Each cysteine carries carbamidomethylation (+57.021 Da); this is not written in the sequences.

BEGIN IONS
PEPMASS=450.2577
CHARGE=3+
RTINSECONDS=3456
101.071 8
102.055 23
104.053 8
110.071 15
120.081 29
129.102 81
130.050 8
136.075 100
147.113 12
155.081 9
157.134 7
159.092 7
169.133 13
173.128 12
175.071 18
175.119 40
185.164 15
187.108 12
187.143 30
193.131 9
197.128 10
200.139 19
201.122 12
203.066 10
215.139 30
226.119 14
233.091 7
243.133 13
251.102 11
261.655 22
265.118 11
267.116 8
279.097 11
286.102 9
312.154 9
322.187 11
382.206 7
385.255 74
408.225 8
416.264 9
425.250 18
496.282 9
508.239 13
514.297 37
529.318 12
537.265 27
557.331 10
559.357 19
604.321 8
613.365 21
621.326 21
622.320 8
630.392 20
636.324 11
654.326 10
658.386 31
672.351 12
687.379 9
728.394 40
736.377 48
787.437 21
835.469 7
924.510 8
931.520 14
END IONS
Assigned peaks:
102.055: immonium E
175.119: y1
193.131: y3++
200.139: b2
226.119: internal PGA
261.655: b6++
312.154: internal PVD
385.255: y3
408.225: b5-NH3
425.250: b5
496.282: y4-H2O
514.297: y4
537.265: internal PGAPVD
613.365: y5
728.394: y6
835.469: b9
924.510: y8
Peptide call: AKPGAPVDVEPLR [0.99]
Modifications: none
Chemical formula: C60H101N17O18
Theoretical neutral mass: 1347.7510 Da
Matched intensity: 32%
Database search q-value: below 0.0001
Neutral mass: 1347.751 Da
Order not fixed by the main ion series: A1-K2, P3-A5, P11-L12

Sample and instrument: Digestion was done with trypsin. Instrument: Orbitrap Exploris 480; fragmentation: HCD.